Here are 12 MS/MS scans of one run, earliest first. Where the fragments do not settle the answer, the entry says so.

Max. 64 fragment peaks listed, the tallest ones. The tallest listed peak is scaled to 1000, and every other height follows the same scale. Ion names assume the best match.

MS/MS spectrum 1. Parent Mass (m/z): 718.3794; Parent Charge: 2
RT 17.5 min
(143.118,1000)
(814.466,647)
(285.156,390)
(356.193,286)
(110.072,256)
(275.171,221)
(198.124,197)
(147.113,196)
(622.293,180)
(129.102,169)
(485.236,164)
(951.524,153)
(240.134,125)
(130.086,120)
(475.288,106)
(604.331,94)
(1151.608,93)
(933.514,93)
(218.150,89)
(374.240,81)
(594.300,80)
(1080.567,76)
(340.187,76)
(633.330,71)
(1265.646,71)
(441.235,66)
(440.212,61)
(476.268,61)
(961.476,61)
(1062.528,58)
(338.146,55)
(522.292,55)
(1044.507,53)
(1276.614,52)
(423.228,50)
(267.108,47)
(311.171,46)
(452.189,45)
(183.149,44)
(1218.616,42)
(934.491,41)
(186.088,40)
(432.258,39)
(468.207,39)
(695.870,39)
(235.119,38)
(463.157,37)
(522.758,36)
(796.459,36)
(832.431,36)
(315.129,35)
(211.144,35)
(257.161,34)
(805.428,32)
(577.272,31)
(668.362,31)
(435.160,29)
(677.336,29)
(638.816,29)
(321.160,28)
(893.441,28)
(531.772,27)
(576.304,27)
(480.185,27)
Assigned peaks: 147.113 is y1+ +K, 218.150 is y2+ +A, 275.171 is y3+ +G, 374.240 is y4+ +V, 475.288 is y5+ +T, 604.331 is y6+ +E, 814.466 is y8+ +PI, 951.524 is y9+ +H, 476.268 is y9++, 1080.567 is y10+ +E, 1151.608 is y11+ +A, 576.304 is y11++, 1265.646 is y12+ +N, 633.330 is y12++, 285.156 is b2+ +(cam)-LN, 356.193 is b3+ +A, 485.236 is b4+ +E, 622.293 is b5+ +H, 832.431 is b7+ +PI, 961.476 is b8+ +E, 1062.528 is b9+ +T, 1218.616 is b11+ +VG, 129.102 is y1-H2O+, 130.086 is y1-NH3+, 796.459 is y8-H2O+, 933.514 is y9-H2O+, 934.491 is y9-NH3+, 468.207 is b4-NH3+, 1044.507 is b9-H2O+, 522.758 is b9-H2O++, 143.118 is a1+, 257.161 is a2+, 594.300 is a5+, 183.149 is int. PI-CO, 186.088 is int. NA, 211.144 is int. PI, 235.119 is int. HP, 267.108 is int. EH, 315.129 is int. NAE, 338.146 is int. AEH, 340.187 is int. PIE, 441.235 is int. PIET, 452.189 is int. NAEH, 110.072 is H immonium
Sequences that fit:
* (cam)-LNAEHPIETVGAK (fairly high)

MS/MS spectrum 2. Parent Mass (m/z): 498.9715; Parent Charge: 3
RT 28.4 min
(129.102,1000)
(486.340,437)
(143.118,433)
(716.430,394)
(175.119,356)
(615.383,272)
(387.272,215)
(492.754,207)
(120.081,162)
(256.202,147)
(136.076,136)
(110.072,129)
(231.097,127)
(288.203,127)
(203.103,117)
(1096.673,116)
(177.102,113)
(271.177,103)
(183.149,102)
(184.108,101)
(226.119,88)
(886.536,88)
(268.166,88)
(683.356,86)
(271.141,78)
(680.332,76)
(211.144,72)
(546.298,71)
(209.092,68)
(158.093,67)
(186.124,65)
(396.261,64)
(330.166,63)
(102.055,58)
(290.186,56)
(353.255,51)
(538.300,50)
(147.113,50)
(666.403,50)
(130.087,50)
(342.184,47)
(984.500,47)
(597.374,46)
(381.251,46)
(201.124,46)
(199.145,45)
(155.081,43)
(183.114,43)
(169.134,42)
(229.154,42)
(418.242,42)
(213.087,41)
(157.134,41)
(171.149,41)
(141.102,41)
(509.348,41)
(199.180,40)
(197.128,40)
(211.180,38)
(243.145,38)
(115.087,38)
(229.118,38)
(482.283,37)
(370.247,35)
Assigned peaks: 175.119 is y1+ +R, 288.203 is y2+ +L, 387.272 is y3+ +V, 486.340 is y4+ +V, 615.383 is y5+ +E, 716.430 is y6+ +T, 886.536 is y8+ +GI, 1096.673 is y10+ +PL, 271.141 is b2+ +(cam)-VN, 158.093 is y1-NH3+, 271.177 is y2-NH3+, 370.247 is y3-NH3+, 597.374 is y5-H2O+, 129.102 is a1+, 243.145 is a2+, 171.149 is int. VV-CO, 183.149 is int. PL-CO, 199.145 is int. VV, 201.124 is int. EV-CO, 203.103 is int. TE-CO, 211.144 is int. PL, 213.087 is int. TE-H2O, 229.118 is int. EV, 231.097 is int. TE, 268.166 is int. PLG, 330.166 is int. TEV, 381.251 is int. PLGI, 396.261 is int. KPLG, 102.055 is E immonium
Sequences that fit:
* (cam)-VNKPLGITEVVLR (medium)

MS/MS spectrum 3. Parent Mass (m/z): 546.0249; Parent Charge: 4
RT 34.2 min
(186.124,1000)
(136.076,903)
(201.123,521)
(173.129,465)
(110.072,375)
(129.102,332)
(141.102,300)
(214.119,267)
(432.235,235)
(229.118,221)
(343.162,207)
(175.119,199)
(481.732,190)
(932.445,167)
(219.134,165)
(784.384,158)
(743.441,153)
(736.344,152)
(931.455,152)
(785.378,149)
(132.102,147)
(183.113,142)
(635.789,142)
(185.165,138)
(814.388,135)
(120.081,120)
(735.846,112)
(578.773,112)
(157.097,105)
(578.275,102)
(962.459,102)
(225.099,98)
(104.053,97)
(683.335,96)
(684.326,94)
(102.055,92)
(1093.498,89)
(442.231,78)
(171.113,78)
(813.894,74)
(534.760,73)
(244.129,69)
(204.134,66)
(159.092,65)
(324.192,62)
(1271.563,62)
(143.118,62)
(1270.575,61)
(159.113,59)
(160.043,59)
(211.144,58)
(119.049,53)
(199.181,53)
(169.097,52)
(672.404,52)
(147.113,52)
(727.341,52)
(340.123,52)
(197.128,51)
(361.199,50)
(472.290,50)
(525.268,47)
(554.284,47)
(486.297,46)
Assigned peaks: 175.119 is y1+ +R, 361.199 is y2+ +W, 432.235 is y3+ +A, 683.335 is y5+ +HN, 784.384 is y6+ +T, 931.455 is y7+ +F, 534.760 is y8++ +H, 578.275 is y9++ +S, 1270.575 is y10+ +D, 635.789 is y10++, 735.846 is y12++ +SI, 785.378 is y13++ +V, 813.894 is y14++ +G, 214.119 is b2+ +(cam)-GV, 343.162 is b3+ +E, 442.231 is b4+ +V, 727.341 is y12-NH3++, 186.124 is a2+, 244.129 is int. GVS, 340.123 is int. DSH, 102.055 is E immonium, 110.072 is H immonium, 120.081 is F immonium, 159.092 is W immonium, 578.773 is y9++ 13C, 736.344 is y12++ 13C
Sequences that fit:
* (cam)-GVEVIGVSIDSHFTHNAWR (medium)

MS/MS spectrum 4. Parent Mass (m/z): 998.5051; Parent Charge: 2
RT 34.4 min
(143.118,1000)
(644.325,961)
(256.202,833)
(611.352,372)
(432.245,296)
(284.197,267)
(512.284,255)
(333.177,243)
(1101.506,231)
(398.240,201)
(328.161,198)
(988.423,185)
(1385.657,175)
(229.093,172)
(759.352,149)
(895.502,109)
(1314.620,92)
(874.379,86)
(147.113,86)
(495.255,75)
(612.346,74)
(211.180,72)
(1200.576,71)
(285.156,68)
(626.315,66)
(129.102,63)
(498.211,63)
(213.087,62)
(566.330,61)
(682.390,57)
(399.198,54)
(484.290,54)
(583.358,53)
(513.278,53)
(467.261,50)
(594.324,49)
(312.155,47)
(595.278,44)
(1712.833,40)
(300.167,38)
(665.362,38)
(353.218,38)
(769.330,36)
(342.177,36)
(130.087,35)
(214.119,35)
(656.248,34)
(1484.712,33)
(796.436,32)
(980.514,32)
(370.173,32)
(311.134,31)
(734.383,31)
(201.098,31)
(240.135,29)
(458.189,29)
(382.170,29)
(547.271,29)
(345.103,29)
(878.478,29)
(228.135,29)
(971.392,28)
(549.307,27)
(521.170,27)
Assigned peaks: 147.113 is y1+ +K, 333.177 is y3+ +GE, 432.245 is y4+ +V, 547.271 is y5+ +D, 644.325 is y6+ +P, 759.352 is y7+ +D, 874.379 is y8+ +D, 988.423 is y9+ +N, 1101.506 is y10+ +I, 1200.576 is y11+ +V, 1314.620 is y12+ +N, 1385.657 is y13+ +A, 1484.712 is y14+ +V, 284.197 is b2+ +(cam)-LI, 398.240 is b3+ +N, 512.284 is b4+ +N, 611.352 is b5+ +V, 682.390 is b6+ +A, 796.436 is b7+ +N, 895.502 is b8+ +V, 129.102 is y1-H2O+, 130.087 is y1-NH3+, 626.315 is y6-H2O+, 971.392 is y9-NH3+, 495.255 is b4-NH3+, 594.324 is b5-NH3+, 665.362 is b6-NH3+, 878.478 is b8-NH3+, 143.118 is a1+, 256.202 is a2+, 484.290 is a4+, 583.358 is a5+, 201.098 is int. NN-CO, 213.087 is int. DP, 214.119 is int. NV, 228.135 is int. IN, 229.093 is int. NN, 285.156 is int. NVA, 312.155 is int. PDV, 328.161 is int. NNV, 342.177 is int. INN, 345.103 is int. NDD, 399.198 is int. NNVA, 458.189 is int. INDD
Sequences that fit:
* (cam)-LINNVANVINDDPDVGEK (low)

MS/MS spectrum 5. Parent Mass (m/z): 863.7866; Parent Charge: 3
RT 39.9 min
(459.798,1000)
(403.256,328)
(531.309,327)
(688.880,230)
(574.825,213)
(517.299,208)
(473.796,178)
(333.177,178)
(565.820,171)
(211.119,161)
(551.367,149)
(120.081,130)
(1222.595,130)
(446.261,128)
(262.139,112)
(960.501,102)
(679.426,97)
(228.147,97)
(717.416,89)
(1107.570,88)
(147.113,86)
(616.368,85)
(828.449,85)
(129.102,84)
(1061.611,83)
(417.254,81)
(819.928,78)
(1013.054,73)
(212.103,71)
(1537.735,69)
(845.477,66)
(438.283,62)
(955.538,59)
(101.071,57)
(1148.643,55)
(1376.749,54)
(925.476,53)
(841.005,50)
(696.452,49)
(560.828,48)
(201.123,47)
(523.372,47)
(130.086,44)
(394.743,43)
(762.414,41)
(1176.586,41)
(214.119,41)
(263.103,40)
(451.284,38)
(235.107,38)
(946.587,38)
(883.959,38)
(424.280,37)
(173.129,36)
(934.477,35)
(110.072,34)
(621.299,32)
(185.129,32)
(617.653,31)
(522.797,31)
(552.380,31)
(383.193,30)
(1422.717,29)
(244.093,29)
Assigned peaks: 147.113 is y1+ +K, 262.139 is y2+ +D, 333.177 is y3+ +A, 446.261 is y4+ +L, 228.147 is b2+ +AR, 438.283 is b4+ +PL, 551.367 is b5+ +I, 679.426 is b6+ +Q, 129.102 is y1-H2O+, 130.086 is y1-NH3+, 211.119 is b2-NH3+, 523.372 is a5+, 101.071 is Q immonium, 120.081 is F immonium
Sequences that fit:
* ARPLIQMALDSLDFNQTVELADK isolated at M+1 (fairly high)

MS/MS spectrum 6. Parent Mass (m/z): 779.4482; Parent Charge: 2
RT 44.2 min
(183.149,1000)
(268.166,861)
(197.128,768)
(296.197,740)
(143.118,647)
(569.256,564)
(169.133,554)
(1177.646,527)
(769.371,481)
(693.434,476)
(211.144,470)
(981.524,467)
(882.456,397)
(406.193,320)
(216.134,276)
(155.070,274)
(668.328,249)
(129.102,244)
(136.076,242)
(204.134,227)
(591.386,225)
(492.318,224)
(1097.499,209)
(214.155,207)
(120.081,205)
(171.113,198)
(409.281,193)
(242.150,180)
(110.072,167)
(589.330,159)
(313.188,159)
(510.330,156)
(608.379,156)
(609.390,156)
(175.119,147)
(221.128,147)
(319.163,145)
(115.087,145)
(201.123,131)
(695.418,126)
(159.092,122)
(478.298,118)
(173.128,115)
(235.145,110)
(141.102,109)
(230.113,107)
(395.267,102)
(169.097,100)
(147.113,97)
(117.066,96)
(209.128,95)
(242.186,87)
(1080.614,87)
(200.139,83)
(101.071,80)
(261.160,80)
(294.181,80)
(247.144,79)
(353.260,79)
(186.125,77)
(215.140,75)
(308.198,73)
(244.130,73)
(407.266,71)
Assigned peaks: 147.113 is y1+ +K, 319.163 is y2+ +D(cam), 406.193 is y3+ +S, 569.256 is y4+ +Y, 668.328 is y5+ +V, 769.371 is y6+ +T, 882.456 is y7+ +I, 981.524 is y8+ +V, 1177.646 is y10+ +PV, 589.330 is y10++, 171.113 is b2+ +GL, 268.166 is b3+ +P, 478.298 is b5+ +LP, 129.102 is y1-H2O+, 143.118 is a2+, 296.197 is int. PVV, 308.198 is int. PLP, 407.266 is int. PLPV, 409.281 is int. LPVV, 510.330 is int. PVVIT, 136.076 is Y immonium
Sequences that fit:
* GLPLPVVITVYSD(cam)K (medium)
* GLPLPVVITVYSDK(cam) (very low)
These differ only in where the modification sits.

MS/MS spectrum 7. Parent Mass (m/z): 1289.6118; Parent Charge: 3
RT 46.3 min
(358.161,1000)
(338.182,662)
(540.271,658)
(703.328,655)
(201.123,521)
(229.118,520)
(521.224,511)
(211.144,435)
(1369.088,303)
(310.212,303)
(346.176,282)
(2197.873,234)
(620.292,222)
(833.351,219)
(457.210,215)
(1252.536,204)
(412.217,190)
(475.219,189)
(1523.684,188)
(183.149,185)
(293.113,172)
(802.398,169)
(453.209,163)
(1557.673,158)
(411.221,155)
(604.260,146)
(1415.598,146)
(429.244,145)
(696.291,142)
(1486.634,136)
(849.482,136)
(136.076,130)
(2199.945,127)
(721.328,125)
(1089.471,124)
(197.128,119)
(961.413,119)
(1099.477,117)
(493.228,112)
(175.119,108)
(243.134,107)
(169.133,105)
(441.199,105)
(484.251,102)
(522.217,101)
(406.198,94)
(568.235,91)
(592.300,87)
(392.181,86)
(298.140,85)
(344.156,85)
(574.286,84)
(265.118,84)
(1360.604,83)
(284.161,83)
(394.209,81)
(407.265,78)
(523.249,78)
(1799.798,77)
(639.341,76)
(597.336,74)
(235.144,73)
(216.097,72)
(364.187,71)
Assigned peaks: 175.119 is y1+ +R, 338.182 is y2+ +Y, 453.209 is y3+ +D, 568.235 is y4+ +D, 696.291 is y5+ +Q, 833.351 is y6+ +H, 961.413 is y7+ +Q, 1089.471 is y8+ +Q, 1252.536 is y9+ +Y, 1415.598 is y10+ +Y, 1486.634 is y11+ +A, 1557.673 is y12+ +A, 1799.798 is y14+ +EI, 1099.477 is y18++, 229.118 is b2+ +DI, 358.161 is b3+ +E, 521.224 is b4+ +Y, 620.292 is b5+ +V, 1360.604 is y23-NH3++, 703.328 is b6-H2O+, 802.398 is b7-H2O+, 201.123 is a2+, 493.228 is a4+, 592.300 is a5+, 169.133 is int. VP-CO, 183.149 is int. PL-CO, 197.128 is int. VP, 211.144 is int. PL, 216.097 is int. SQ, 243.134 is int. IE, 265.118 is int. EY-CO, 284.161 is int. PVS, 293.113 is int. EY, 310.212 is int. VPL, 344.156 is int. SQQ, 346.176 is int. YVT-H2O, 364.187 is int. YVT, 392.181 is int. EYV, 406.198 is int. IEY, 407.265 is int. PLVP, 412.217 is int. PVSQ, 136.076 is Y immonium
Sequences that fit:
* DIEYVTVPLVPVSQQPGEDEIAAYYQQHQDDYR isolated at M+1 (high)

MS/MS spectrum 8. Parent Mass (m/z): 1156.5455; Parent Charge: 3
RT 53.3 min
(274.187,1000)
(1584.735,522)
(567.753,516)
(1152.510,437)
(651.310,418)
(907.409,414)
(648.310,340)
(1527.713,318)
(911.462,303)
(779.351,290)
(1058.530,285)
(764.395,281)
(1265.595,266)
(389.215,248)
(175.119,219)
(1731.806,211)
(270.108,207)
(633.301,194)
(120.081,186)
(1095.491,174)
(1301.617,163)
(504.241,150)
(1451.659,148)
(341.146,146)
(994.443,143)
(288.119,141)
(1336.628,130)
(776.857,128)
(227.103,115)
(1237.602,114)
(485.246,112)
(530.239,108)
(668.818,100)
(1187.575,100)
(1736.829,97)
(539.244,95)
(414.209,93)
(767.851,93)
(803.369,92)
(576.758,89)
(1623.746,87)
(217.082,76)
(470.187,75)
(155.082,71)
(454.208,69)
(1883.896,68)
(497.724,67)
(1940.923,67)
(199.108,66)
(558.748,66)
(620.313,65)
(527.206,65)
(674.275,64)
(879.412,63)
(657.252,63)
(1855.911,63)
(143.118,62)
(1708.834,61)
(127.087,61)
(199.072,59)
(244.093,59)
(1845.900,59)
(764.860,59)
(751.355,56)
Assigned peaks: 175.119 is y1+ +R, 274.187 is y2+ +V, 389.215 is y3+ +D, 504.241 is y4+ +D, 651.310 is y5+ +F, 764.395 is y6+ +I, 911.462 is y7+ +F, 1058.530 is y8+ +F, 1187.575 is y9+ +E, 1301.617 is y10+ +N, 1527.713 is y12+ +PE, 1584.735 is y13+ +G, 1731.806 is y14+ +F, 1237.602 is y22++, 414.209 is b3+ +(cam)-RAE, 485.246 is b4+ +A, 648.310 is b5+ +Y, 779.351 is b6+ +M, 907.409 is b7+ +Q, 454.208 is b7++, 994.443 is b8+ +S, 497.724 is b8++, 1095.491 is b9+ +T, 1152.510 is b10+ +G, 576.758 is b10++, 1265.595 is b11+ +I, 633.301 is b11++, 1336.628 is b12+ +A, 668.818 is b12++, 1451.659 is b13+ +D, 776.857 is b14++ +T, 1623.746 is b15+ +A, 1736.829 is b16+ +L, 1883.896 is b17+ +F, 1940.923 is b18+ +G, 539.244 is b9-H2O++, 567.753 is b10-H2O++, 767.851 is b14-H2O++, 803.369 is b15-H2O++, 620.313 is a5+, 751.355 is a6+, 879.412 is a7+, 1708.834 is a16+, 1855.911 is a17+, 127.087 is int. GP-CO, 155.082 is int. GP, 199.072 is int. DT-H2O, 199.108 is int. PE-CO, 217.082 is int. DT, 227.103 is int. PE, 244.093 is int. EN, 270.108 is int. ADT-H2O, 288.119 is int. ADT, 341.146 is int. PEN, 470.187 is int. PENE, 120.081 is F immonium
Sequences that fit:
* (cam)-RAEAYMQSTGIADTALFGPENEFFIFDDVR (low)
* RAE(cam)AYMQSTGIADTALFGPENEFFIFDDVR (very low)
These differ only in where the modification sits.

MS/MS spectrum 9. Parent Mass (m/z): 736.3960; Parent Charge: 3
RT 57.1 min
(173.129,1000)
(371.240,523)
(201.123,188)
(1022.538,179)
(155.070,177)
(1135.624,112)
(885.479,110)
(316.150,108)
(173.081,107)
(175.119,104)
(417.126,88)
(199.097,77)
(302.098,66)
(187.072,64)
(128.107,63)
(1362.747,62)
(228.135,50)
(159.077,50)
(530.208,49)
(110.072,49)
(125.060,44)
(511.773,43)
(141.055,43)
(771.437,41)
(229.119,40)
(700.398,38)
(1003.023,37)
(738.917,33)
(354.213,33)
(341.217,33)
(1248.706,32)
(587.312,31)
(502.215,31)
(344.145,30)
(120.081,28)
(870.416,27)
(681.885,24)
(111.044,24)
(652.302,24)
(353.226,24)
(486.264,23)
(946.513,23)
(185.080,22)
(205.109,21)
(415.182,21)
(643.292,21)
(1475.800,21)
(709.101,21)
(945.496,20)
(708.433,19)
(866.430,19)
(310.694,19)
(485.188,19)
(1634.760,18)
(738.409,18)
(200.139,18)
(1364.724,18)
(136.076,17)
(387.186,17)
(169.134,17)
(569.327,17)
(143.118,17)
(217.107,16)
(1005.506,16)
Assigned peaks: 175.119 is y1+ +R, 371.240 is y3+ +PV, 486.264 is y4+ +D, 587.312 is y5+ +T, 700.398 is y6+ +L, 771.437 is y7+ +A, 885.479 is y8+ +N, 1022.538 is y9+ +H, 511.773 is y9++, 1135.624 is y10+ +L, 1248.706 is y11+ +L, 1362.747 is y12+ +N, 681.885 is y12++, 1003.023 is y18++, 201.123 is b2+ +SI, 316.150 is b3+ +D, 387.186 is b4+ +A, 502.215 is b5+ +D, 354.213 is y3-NH3+, 1005.506 is y9-NH3+, 173.129 is a2+, 159.077 is int. DA-CO, 187.072 is int. DA, 200.139 is int. LN-CO, 228.135 is int. LN, 229.119 is int. ID, 302.098 is int. DAD, 341.217 is int. LLN, 344.145 is int. DDL, 415.182 is int. IDAD, 417.126 is int. DADD, 110.072 is H immonium
Sequences that fit:
* SIDADDLLNLLHNALTDPVR isolated at M+2 (fairly high)

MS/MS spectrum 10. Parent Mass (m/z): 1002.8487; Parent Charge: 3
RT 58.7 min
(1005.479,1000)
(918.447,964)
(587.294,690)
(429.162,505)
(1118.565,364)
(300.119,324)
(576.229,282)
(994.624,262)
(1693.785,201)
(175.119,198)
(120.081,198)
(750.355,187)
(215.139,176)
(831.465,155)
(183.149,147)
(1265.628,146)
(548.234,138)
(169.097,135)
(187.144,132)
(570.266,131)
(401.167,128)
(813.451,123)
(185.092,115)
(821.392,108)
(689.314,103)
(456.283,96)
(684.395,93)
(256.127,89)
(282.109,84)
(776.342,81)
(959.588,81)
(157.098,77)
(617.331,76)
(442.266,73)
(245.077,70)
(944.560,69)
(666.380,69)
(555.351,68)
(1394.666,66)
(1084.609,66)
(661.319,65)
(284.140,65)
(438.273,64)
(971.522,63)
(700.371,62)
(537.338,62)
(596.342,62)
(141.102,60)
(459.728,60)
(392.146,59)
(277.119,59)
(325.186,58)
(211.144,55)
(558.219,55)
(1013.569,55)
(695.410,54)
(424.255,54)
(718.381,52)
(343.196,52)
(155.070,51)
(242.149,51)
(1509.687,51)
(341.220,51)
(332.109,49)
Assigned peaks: 175.119 is y1+ +R, 587.294 is y4+ +PWE, 750.355 is y5+ +Y, 821.392 is y6+ +A, 918.447 is y7+ +P, 459.728 is y7++, 1005.479 is y8+ +S, 1118.565 is y9+ +I, 1265.628 is y10+ +F, 1394.666 is y11+ +E, 1509.687 is y12+ +D, 1693.785 is y14+ +PS, 215.139 is b2+ +TL, 456.283 is b5+ +IGA, 555.351 is b6+ +V, 684.395 is b7+ +E, 831.465 is b8+ +F, 570.266 is y4-NH3+, 438.273 is b5-H2O+, 537.338 is b6-H2O+, 666.380 is b7-H2O+, 813.451 is b8-H2O+, 1013.569 is b10-H2O+, 1084.609 is b11-H2O+, 187.144 is a2+, 141.102 is int. AP-CO, 157.098 is int. PS-CO, 169.097 is int. AP, 183.149 is int. PI-CO, 185.092 is int. PS, 211.144 is int. PI, 242.149 is int. IGA, 245.077 is int. DE, 256.127 is int. SAP, 277.119 is int. EF, 282.109 is int. PSD-H2O, 284.140 is int. PW, 300.119 is int. PSD, 332.109 is int. SDE, 341.220 is int. IGAV, 392.146 is int. DEF, 429.162 is int. PSDE, 576.229 is int. PSDEF, 689.314 is int. PSDEFI, 120.081 is F immonium
Sequences that fit:
* TLIGAVEFISAPIPSDEFISPAYPWER isolated at M+1 (high)

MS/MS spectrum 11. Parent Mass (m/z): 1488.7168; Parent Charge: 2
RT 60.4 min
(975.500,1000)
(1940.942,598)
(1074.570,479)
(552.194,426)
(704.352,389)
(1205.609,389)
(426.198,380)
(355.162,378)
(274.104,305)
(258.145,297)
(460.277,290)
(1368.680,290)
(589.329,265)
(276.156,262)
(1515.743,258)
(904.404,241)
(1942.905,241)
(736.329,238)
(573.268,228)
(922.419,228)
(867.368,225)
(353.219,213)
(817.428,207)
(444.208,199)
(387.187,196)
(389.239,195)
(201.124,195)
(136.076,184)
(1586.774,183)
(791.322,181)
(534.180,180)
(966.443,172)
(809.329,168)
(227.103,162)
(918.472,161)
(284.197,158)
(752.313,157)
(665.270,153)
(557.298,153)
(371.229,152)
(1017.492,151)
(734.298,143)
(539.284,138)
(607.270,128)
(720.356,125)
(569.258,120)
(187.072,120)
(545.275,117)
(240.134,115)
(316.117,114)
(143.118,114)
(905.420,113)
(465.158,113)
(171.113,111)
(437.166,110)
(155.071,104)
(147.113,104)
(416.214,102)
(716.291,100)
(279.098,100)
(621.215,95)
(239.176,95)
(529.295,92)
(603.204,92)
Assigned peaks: 147.113 is y1+ +K, 276.156 is y2+ +E, 389.239 is y3+ +I, 460.277 is y4+ +A, 589.329 is y5+ +E, 704.352 is y6+ +D, 817.428 is y7+ +I, 918.472 is y8+ +T, 975.500 is y9+ +G, 1074.570 is y10+ +V, 1205.609 is y11+ +M, 1368.680 is y12+ +Y, 1515.743 is y13+ +F, 1586.774 is y14+ +A, 1940.942 is y17+ +PEQ, 171.113 is b2+ +GI, 284.197 is b3+ +I, 371.229 is b4+ +S, 557.298 is b6+ +GE, 720.356 is b7+ +Y, 922.419 is b9+ +DS, 258.145 is y2-H2O+, 353.219 is b4-H2O+, 539.284 is b6-H2O+, 904.404 is b9-H2O+, 1017.492 is b10-H2O+, 143.118 is a2+, 529.295 is a6+, 187.072 is int. GE, 201.124 is int. IS, 227.103 is int. PE, 274.104 is int. SGE, 279.098 is int. YD, 355.162 is int. PEQ, 387.187 is int. ISGE, 426.198 is int. PEQA, 437.166 is int. SGEY, 465.158 is int. GEYD, 573.268 is int. PEQAF, 736.329 is int. PEQAFY, 136.076 is Y immonium
Sequences that fit:
* GIISGEYDSLPEQAFYMVGTIDEAIEK isolated at M+1 (high)

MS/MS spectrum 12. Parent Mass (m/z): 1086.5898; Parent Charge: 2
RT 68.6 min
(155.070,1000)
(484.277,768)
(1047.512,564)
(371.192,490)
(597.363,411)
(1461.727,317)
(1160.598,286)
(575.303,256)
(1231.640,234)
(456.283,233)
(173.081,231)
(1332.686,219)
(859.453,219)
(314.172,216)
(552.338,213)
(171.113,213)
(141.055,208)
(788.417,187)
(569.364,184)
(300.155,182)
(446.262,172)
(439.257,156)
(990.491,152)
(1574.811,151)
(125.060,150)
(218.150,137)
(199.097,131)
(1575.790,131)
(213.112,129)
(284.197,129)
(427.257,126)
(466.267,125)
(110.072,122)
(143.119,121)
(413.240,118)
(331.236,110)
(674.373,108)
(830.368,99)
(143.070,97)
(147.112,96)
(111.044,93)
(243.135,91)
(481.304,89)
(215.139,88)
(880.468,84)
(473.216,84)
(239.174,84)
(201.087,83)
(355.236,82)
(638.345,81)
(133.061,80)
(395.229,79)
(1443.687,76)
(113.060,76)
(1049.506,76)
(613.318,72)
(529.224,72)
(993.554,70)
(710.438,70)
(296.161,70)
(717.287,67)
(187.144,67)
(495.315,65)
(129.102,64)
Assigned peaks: 147.112 is y1+ +K, 218.150 is y2+ +A, 331.236 is y3+ +I, 446.262 is y4+ +D, 575.303 is y5+ +E, 674.373 is y6+ +V, 788.417 is y7+ +N, 859.453 is y8+ +A, 990.491 is y9+ +M, 1047.512 is y10+ +G, 1160.598 is y11+ +L, 1231.640 is y12+ +A, 1332.686 is y13+ +T, 1461.727 is y14+ +E, 1574.811 is y15+ +I, 171.113 is b2+ +IG, 284.197 is b3+ +I, 413.240 is b4+ +E, 484.277 is b5+ +A, 597.363 is b6+ +L, 129.102 is y1-H2O+, 395.229 is b4-H2O+, 466.267 is b5-H2O+, 993.554 is b10-H2O+, 143.119 is a2+, 456.283 is a5+, 569.364 is a6+, 201.087 is int. EA, 215.139 is int. IE-CO, 243.135 is int. IE, 296.161 is int. IEA-H2O, 300.155 is int. GIE, 314.172 is int. IEA, 371.192 is int. GIEA, 427.257 is int. IEAL
Sequences that fit:
* IGIEALIETALGMANVEDIAK isolated at M+1 (high)

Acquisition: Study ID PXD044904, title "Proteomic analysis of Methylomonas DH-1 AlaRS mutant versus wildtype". Biological source: Methylomonas sp. The study asks why a single-point mutation (L219M) in alanyl-tRNA synthetase raises lactate tolerance in the methanotroph Methylomonas sp. DH-1. Whole-cell proteomes of strains carrying wild-type AlaRS or AlaRS L219M were compared under normal growth and lactate stress. Sample details: strain: DH-1; material: cells; medium: nitrate mineral salts medium with 20% methane. Protease: trypsin. Precursors were fragmented using HCD; instrument: Q Exactive Plus.